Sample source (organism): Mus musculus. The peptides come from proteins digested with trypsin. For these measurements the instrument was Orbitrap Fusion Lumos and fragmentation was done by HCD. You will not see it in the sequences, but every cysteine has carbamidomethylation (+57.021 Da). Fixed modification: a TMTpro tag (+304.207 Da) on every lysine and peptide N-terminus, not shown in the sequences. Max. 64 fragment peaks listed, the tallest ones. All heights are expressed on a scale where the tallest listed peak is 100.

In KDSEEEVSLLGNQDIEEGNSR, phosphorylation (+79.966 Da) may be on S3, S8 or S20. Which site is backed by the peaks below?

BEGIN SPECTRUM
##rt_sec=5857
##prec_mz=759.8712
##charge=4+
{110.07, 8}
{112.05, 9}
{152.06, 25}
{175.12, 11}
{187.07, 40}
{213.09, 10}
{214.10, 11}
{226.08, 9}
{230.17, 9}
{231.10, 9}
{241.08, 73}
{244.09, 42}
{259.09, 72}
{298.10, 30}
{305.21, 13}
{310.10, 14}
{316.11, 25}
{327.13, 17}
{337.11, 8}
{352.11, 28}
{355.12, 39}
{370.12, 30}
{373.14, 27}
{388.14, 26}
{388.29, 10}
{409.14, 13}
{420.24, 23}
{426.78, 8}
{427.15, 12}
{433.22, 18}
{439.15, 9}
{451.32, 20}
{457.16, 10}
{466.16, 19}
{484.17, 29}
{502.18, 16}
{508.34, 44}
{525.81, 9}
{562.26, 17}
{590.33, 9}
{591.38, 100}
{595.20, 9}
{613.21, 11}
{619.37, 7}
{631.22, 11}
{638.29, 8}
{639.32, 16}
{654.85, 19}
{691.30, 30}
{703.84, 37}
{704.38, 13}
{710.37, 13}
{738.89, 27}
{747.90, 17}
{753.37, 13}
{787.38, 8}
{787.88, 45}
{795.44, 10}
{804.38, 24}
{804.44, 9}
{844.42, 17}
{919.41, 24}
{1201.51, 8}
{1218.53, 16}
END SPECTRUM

The evidence from b5^2+ at 639.32, b6^2+ at 703.84 and b7^2+ at 753.37 fits S3 and not S8. The ion evidence from y6 at 691.30, b6^2+ at 703.84 and y7 at 804.38 matches a modified S3 and not a modification on S20. The site turns out to be S3: KDS[Phospho]EEEVSLLGNQDIEEGNSR.

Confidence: very strong, 99%
Peak identities: y1 = 175.12; int EEG-H2O = 298.10; tag ion = 305.21; int EEG = 316.11; int EEE-H2O = 370.12; int EEE = 388.14; b2^2+ = 426.78; y4 = 433.22; b4-H3PO4^2+ = 525.81; y5 = 562.26; b5-H3PO4^2+ = 590.33; b5^2+ = 639.32; b6-H3PO4^2+ = 654.85; y6 = 691.30; b6^2+ = 703.84; b7-H3PO4^2+ = 704.38; b8-H3PO4^2+ = 747.90; b7^2+ = 753.37; b8-H2O^2+ = 787.88; y7 = 804.38; b9-H3PO4^2+ = 804.44; b9-H2O^2+ = 844.42; y8 = 919.41; y11-NH3 = 1201.51; y11 = 1218.53